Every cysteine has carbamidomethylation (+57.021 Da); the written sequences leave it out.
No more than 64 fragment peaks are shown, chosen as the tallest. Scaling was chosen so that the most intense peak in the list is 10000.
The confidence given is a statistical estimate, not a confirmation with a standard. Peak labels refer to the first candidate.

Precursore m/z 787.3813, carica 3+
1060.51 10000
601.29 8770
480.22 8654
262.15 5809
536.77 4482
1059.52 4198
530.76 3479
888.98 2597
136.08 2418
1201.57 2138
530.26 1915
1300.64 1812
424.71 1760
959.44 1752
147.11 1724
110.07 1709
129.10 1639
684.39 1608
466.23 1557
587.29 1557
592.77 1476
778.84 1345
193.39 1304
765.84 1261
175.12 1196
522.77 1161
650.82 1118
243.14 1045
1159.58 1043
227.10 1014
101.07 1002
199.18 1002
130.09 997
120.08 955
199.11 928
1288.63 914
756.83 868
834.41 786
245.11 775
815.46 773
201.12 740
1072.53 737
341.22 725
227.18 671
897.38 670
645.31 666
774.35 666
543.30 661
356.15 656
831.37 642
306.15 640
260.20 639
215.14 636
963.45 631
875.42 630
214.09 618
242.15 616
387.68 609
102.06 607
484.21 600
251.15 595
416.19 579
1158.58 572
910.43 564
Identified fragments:
y1 147.11
y2 260.20
y7 834.41
y8 963.45
y9 1060.51
y9 2+ 530.76
y10 1159.58
y11 1288.63
b2 251.15
b5 645.31
b6 774.35
b6 2+ 387.68
b7 831.37
b7 2+ 416.19
b8 959.44
b8 2+ 480.22
b9 1072.53
b9 2+ 536.77
b10 1201.57
b10 2+ 601.29
b11 1300.64
b11 2+ 650.82
y1-H2O 129.10
y1-NH3 130.09
b10-NH3 2+ 592.77
PE-CO internal 199.11
LE-CO internal 215.14
PE internal 227.10
QL internal 242.15
LE internal 243.14
PEE internal 356.15
PEEQ internal 484.21
immonium Q 101.07
immonium E 102.06
immonium H 110.07
Sequence: HLEHQEGQLEVPEEQMGQ(+0.98)LK (confidence 50%) / HLEHQEGQLEVPEEQ(+0.98)MGQLK (confidence 50%)
Taxon: Homo sapiens

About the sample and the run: Species sampled: Homo sapiens. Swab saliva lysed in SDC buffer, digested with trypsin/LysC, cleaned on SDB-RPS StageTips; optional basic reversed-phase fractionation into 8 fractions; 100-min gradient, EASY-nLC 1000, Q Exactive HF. Experimental condition: material: saliva; clinical group: healthy; fraction: 2. Digestion was done with trypsin. Fragmentation | HCD.